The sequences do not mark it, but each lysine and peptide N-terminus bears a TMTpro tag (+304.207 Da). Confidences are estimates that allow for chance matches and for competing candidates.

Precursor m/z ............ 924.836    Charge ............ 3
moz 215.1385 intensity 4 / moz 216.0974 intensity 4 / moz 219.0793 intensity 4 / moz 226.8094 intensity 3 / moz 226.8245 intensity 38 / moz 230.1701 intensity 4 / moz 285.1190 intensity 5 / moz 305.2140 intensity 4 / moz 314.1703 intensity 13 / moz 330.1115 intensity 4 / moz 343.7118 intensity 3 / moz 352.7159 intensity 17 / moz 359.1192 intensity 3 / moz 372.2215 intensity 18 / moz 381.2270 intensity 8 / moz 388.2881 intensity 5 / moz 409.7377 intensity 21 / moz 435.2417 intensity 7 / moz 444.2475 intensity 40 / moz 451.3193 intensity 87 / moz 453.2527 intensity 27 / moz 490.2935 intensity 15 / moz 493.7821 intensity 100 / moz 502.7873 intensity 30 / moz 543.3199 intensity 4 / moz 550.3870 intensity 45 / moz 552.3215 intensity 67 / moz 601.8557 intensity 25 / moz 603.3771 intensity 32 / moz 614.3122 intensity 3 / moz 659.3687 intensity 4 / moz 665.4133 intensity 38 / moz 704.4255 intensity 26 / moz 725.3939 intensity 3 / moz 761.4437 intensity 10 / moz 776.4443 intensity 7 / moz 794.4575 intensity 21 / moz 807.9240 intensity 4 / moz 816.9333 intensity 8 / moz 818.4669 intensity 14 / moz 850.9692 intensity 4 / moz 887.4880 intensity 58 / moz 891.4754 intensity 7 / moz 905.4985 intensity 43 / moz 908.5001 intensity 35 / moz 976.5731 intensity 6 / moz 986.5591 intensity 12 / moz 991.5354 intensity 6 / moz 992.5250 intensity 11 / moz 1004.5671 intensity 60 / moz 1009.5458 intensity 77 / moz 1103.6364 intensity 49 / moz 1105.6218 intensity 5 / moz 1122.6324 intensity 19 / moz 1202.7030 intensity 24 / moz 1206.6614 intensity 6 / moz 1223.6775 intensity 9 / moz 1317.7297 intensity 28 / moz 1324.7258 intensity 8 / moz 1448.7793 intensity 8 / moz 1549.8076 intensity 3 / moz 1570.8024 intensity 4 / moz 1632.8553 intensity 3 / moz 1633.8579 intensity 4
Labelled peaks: 451.3193 y1 | 550.3870 y2 | 665.4133 y3 | 794.4575 y4 | 908.5001 y5 | 1009.5458 y6 | 1122.6324 y7 | 1223.6775 y8 | 1324.7258 y9 | 1570.8024 y11 | 490.2935 b2 | 603.3771 b3 | 704.4255 b4 | 761.4437 b5 | 818.4669 b6 | 905.4985 b7 | 1004.5671 b8 | 1103.6364 b9 | 1202.7030 b10 | 1317.7297 b11 | 1448.7793 b12 | 1549.8076 b13 | 776.4443 y4-H2O | 891.4754 y5-NH3 | 991.5354 y6-H2O | 992.5250 y6-NH3 | 1206.6614 y8-NH3 | 887.4880 b7-H2O | 986.5591 b8-H2O | 1632.8553 b14-H2O | 976.5731 a8 | 215.1385 LT internal | 216.0974 TN internal | 314.1703 VVD internal | 359.1192 NED internal | 305.2140 cleaved tag | 1633.8579 b14-H2O 13C
Top candidate: GQLTGGSVVVDMTTITNEDVK [99%]
PTMs: only the fixed ones
Molecular formula: C106[13C]14H204N26[15N]4O41S
Share of listed intensity explained: 63%
Backbone bonds with an ion: 19 of 20
From protein: YCE I like family protein (Bd2001, Q6MLK7)
Residues: 60-80
Species: Bdellovibrio bacteriovorus
Measured neutral mass: 2771.486 Da

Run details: organism=Bdellovibrio bacteriovorus HD100. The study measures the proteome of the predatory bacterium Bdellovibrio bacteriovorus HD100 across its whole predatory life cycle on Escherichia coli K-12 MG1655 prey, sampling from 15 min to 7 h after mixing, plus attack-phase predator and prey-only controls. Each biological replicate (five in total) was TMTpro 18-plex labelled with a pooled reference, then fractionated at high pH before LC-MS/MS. Sample details: strain: HD100 and K-12 MG1655; material: cell pellet; genotype: wild type; medium: Ca/HEPES buffer. Enzyme: trypsin. Instrument = Orbitrap Fusion Lumos.